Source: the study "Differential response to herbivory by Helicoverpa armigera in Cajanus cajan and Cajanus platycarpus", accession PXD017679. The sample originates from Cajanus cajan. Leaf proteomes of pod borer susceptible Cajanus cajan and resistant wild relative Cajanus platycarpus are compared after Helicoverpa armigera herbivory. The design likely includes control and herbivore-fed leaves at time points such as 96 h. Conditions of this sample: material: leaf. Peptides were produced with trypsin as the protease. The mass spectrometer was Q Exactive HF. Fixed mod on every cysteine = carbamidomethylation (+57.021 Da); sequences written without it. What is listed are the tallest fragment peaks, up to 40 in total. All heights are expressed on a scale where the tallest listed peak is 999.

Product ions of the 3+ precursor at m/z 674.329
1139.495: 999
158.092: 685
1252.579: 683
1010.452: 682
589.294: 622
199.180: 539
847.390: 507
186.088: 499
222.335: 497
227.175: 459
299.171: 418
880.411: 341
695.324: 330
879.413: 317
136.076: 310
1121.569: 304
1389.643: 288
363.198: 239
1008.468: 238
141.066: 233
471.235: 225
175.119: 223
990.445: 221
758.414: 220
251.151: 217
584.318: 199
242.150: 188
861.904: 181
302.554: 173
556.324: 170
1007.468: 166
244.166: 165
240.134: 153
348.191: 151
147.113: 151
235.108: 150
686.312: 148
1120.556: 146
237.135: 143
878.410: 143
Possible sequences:
#1 NAIYAVHLEYGSNPESTR, probability 99%
Mods: none | Formula: C88H133N25O30 | Monoisotopic mass: 2019.9650 Da | Intensity explained: 61% | Cleavages seen: 10 of 17 | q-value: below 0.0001 | From protein: Enhancer of mRNA-decapping protein 4 (KK1_020480, A0A151UAA8) | Protein positions: 442-459 | Measured neutral mass: 2019.965 Da
Fragment ions:
immonium Y: 136.076
a2: 158.092
y1: 175.119
b2: 186.088
internal YA: 235.108
internal VH: 237.135
internal HL: 251.151
b3: 299.171
internal AIY: 348.191
y3: 363.198
internal YAVH: 471.235
y5: 589.294
y6-NH3: 686.312
y12^2+: 695.324
y8: 847.390
y15^2+: 861.904
y9: 1010.452
y10: 1139.495
y11: 1252.579
y12: 1389.643